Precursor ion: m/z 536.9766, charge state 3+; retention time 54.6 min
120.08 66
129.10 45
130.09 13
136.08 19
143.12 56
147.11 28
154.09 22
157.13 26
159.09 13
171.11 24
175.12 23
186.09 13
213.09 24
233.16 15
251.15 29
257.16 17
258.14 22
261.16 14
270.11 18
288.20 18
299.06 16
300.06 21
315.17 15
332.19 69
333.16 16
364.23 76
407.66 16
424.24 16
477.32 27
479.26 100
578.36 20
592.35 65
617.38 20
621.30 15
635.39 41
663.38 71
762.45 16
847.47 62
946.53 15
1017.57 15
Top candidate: LLHLTGPDVALFGQK
ID confidence: 99%
Calculated mass: 1607.9035 Da; Mass error: +2.8 ppm; Backbone bonds with an ion: 10 of 14; From protein: Pantothenate synthetase (panC, A0ABY6I9I8); Order taken from the database: L1-H3, P7-D8, G13-Q14
Fragment matches:
immonium F	120.08
y1-H2O	129.10
y1-NH3	130.09
int. VA-CO	143.12
y1	147.11
int. VA	171.11
int. GQ	186.09
int. PD	213.09
int. LF-CO	233.16
int. LH	251.15
y2-H2O	257.16
y2-NH3	258.14
int. LF	261.16
int. GPD	270.11
y3-NH3	315.17
y3	332.19
int. FGQ	333.16
b3	364.23
b8++	424.24
b4	477.32
y4	479.26
b5	578.36
y5	592.35
b6-H2O	617.38
b6	635.39
y6	663.38
y7	762.45
b8	847.47
b9	946.53
b10	1017.57

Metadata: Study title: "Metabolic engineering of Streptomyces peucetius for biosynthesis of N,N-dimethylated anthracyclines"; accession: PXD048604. In terms of species, the sample is from Streptomyces peucetius subsp. caesius. Protease: trypsin. Instrument: Q Exactive HF; fragmentation: HCD.